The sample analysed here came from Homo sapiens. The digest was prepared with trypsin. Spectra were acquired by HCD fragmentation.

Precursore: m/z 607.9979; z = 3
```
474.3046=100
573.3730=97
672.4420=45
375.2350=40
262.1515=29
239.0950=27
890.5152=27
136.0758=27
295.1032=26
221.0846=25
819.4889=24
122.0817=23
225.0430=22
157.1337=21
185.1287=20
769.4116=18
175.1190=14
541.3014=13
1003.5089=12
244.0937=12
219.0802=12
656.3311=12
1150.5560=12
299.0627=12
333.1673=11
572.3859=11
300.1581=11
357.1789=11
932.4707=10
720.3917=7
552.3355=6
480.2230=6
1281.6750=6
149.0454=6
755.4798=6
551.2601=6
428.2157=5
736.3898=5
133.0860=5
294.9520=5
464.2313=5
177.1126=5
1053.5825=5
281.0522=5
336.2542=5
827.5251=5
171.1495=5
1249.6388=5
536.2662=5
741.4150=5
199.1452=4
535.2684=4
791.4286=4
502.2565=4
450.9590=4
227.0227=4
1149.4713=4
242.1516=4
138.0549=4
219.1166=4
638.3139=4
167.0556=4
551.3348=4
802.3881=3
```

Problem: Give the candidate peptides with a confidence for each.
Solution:
* LADGAIDLYAM(ox)VVVLSR	very high, 99%

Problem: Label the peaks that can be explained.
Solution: y_1 175.1190, y_2 262.1515, y_3 375.2350, y_4 474.3046, y_5 573.3730, y_6 672.4420, y_7 819.4889, y_8 890.5152, y_9 1053.5825, y_11 1281.6750, b_2 185.1287, b_3 300.1581, b_4 357.1789, b_5 428.2157, b_6 541.3014, b_7 656.3311, b_8 769.4116, b_9 932.4707, b_10 1003.5089, b_11 1150.5560, y_7-CH4SO 755.4798, b_7-H2O 638.3139, a_2 157.1337, a_8 741.4150, int(VV-CO) 171.1495, int(VV) 199.1452, int(AM(ox)) 219.0802, int(GAI) 242.1516, int(ADG) 244.0937, imm(Y) 136.0758

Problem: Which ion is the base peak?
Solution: m/z 474.3046 represents y_4, namely the last 4 residues (VLSR), charge 1+.

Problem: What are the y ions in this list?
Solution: y1, y2, y3, y4, y5, y6, y7, y8, y9 and y11.

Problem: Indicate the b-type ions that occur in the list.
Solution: b2, b3, b4, b5, b6, b7, b8, b9, b10 and b11.